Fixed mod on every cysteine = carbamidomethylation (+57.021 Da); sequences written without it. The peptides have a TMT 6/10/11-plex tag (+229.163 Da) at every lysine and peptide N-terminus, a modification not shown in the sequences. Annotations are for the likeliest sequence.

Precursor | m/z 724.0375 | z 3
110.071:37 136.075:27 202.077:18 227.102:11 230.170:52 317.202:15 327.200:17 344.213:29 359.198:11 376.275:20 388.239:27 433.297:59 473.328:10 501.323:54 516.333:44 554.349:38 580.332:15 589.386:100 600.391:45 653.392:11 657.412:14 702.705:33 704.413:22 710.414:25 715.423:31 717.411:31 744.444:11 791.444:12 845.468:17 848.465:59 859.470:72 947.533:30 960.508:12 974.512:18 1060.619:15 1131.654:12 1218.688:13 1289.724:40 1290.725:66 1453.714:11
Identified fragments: {"376.275": "y1 +K", "433.297": "y2 +G", "580.332": "y3 +M[Oxidation]", "359.198": "y4^2 +H", "344.213": "b1 +N", "554.349": "b3 +PI", "717.411": "b4 +Y", "845.468": "b5 +Q", "974.512": "b6 +E", "1453.714": "b11", "516.333": "y3-64", "653.392": "y4-64", "327.200": "y4-64^2", "710.414": "y5-64", "960.508": "y7-64", "702.705": "precursor-64^3", "110.071": "imm H", "136.075": "imm Y", "230.170": "intact tag"}
Peptide: NPIYQETASYGHM[Oxidation]GK
Confidence: 0.99
Mods: oxidation on M13
Elemental formula: C90[13C]8H150N22[15N]2O29S
Monoisotopic mass: 2169.0930 Da
Intensity explained: 43%
Order not fixed by the main ion series: P2-I3, T7-G11

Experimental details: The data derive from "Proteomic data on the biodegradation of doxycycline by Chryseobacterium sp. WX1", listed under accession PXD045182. The specimen is from Chryseobacterium sp. P567. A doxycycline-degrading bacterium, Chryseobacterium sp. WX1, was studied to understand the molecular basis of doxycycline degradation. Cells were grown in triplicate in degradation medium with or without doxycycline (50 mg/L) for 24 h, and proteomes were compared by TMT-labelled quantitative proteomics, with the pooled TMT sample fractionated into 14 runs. Conditions of this sample: strain: WX1; material: cells; time: 24 h; medium: doxycycline degradation medium. Digested with trypsin. Acquisition details: instrument Orbitrap Exploris 480, fragmentation HCD.